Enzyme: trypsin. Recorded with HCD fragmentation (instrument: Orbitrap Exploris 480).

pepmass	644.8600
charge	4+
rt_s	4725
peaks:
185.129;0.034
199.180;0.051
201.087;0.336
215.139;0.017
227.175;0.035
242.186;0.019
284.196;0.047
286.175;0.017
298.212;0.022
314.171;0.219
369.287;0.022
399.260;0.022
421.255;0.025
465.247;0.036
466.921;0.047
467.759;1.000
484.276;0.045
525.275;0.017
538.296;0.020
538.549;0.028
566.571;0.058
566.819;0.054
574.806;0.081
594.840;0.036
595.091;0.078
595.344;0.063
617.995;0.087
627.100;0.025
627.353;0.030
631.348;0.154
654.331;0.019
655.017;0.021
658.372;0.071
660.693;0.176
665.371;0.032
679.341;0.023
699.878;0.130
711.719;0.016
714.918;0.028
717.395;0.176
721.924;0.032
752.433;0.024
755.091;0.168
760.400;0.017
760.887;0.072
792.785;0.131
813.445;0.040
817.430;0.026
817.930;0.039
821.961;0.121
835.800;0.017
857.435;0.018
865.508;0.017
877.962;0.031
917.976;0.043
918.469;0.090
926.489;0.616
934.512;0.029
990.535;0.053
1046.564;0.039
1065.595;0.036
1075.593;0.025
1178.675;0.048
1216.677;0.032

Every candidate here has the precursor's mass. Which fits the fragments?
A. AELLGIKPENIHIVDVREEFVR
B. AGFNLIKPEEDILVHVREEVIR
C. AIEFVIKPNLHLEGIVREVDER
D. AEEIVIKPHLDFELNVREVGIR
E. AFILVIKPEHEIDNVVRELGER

Answer: A
The number of matched b and y ions is 28 for A, 2 for B, 4 for C, 5 for D and 1 for E.

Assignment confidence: almost certain, 99%
Explained peaks: 421.26 = y3, 679.34 = y5, 934.51 = y7, 467.76 = y7^2+, 525.28 = y8^2+, 574.81 = y9^2+, 631.35 = y10^2+, 699.88 = y11^2+, 466.92 = y11^3+, 813.45 = y13^2+, 877.96 = y14^2+, 926.49 = y15^2+, 618.00 = y15^3+, 990.54 = y16^2+, 660.69 = y16^3+, 1075.59 = y18^2+, 717.40 = y18^3+, 755.09 = y19^3+, 566.57 = y19^4+, 792.79 = y20^3+, 594.84 = y20^4+, 835.80 = y21^3+, 627.10 = y21^4+, 201.09 = b2, 314.17 = b3, 484.28 = b5, 1065.60 = b10, 1178.68 = b11, 658.37 = b12^2+, 714.92 = b13^2+, 821.96 = b15^2+, 817.43 = y6-H2O, 917.98 = y15-NH3^2+, 286.18 = a3, 199.18 = LL-CO internal, 227.18 = LL internal, 242.19 = IK internal, 284.20 = LLG internal, 465.25 = HIVD internal, 566.82 = y19^4+ isotope, 595.09 = y20^4+ isotope, 595.34 = y20^4+ 2nd isotope, 627.35 = y21^4+ isotope, 918.47 = y15-NH3^2+ isotope